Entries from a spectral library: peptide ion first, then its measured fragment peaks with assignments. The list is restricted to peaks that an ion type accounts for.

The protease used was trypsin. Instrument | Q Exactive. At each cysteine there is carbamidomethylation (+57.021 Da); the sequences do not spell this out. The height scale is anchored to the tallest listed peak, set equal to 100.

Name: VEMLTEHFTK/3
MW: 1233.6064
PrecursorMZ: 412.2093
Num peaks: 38
86.097 100 L/I immonium
102.056 27 E immonium
104.053 44 M immonium
110.072 22 H immonium
120.081 27 F immonium
129.102 25 y1-H2O
130.086 15 y1-NH3
147.113 23 y1
187.144 7 int. LT-CO
197.129 5 int. LT-H2O
201.123 66 a2
215.139 7 int. LT
217.137 60 int. ML-CO
229.118 28 b2
233.096 27 int. EM-CO
243.080 3 int. EM-H2O
245.132 9 int. ML
248.160 12 y2
249.098 4 int. EH-H2O
257.140 5 int. HF-CO
261.090 12 int. EM
267.109 6 int. EH
285.135 17 int. HF
368.157 16 int. TEH
377.219 2 y3-H2O
386.183 4 int. HFT
395.229 15 y3
414.177 6 int. EHF
481.241 5 int. LTEH
514.278 3 y4-H2O
515.225 10 int. TEHF
532.288 16 y4
643.320 5 y5-H2O
661.331 11 y5
744.368 5 y6-H2O
762.379 37 y6
857.451 4 y7-H2O
875.463 20 y7
Probability: 99%

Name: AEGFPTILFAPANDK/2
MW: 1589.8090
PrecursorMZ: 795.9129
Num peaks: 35
120.081 81 F immonium
129.103 19 y1-H2O
141.102 10 int. AP-CO
147.113 14 y1
169.097 11 int. AP
171.113 16 int. PT-CO
173.092 30 a2
181.097 24 int. PT-H2O
187.144 4 int. TI-CO
197.128 4 int. TI-H2O
199.108 27 int. PT
201.087 88 b2
215.139 3 int. TI
258.108 100 b3
283.140 4 int. PAN
294.182 23 int. PTI-H2O
312.192 33 int. PTI
376.182 11 y3
377.182 48 a4
398.167 13 int. PAND
405.178 4 b4
425.276 11 int. PTIL
526.262 4 y5-H2O
527.246 12 y5-NH3
544.273 99 y5
572.345 5 int. PTILF
597.300 4 y6-H2O
615.310 40 y6
643.382 3 int. PTILFA
762.378 34 y7
875.462 43 y8
988.547 22 y9
1089.594 12 y10
1168.637 4 y11-H2O
1186.647 59 y11
Probability: 99%

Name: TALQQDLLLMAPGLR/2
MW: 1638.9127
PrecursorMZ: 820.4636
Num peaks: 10
173.092 72 b2
175.119 55 y1
442.276 100 y4
513.315 72 y5
644.355 81 y6
757.440 57 y7
870.520 26 y8
983.605 21 y9
1098.631 63 y10
1226.689 58 y11
Probability: 99%